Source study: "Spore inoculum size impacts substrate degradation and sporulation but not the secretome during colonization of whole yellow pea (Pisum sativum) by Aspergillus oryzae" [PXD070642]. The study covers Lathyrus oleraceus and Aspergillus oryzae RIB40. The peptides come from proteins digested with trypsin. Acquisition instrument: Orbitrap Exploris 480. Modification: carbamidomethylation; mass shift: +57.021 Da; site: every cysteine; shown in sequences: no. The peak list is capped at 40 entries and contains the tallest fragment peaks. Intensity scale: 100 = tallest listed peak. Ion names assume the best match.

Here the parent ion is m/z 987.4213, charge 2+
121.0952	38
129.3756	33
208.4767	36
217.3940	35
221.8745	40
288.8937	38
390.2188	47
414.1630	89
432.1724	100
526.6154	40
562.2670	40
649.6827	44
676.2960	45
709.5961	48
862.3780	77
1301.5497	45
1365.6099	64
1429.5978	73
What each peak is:
ion	m/z
y(3) +GWK	390.22
y(5) +GD	562.27
y(6) +N	676.30
y(7) +W	862.38
y(10) +EYM(ox)	1301.55
y(11) +Q	1429.60
b(4)	432.17
b(4)-18	414.16
Proposed sequence: TDNTIQEYM(ox)WNGDGWK
Match confidence: 90%
PTMs: oxidation on M9 | Molecular formula: C86H120N22O30S | Theoretical neutral mass: 1972.8261 Da | Precursor error: +1.0 ppm | Matched intensity: 55% | Bonds covered: 7 of 15 | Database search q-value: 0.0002 | Observed mass: 1972.828 Da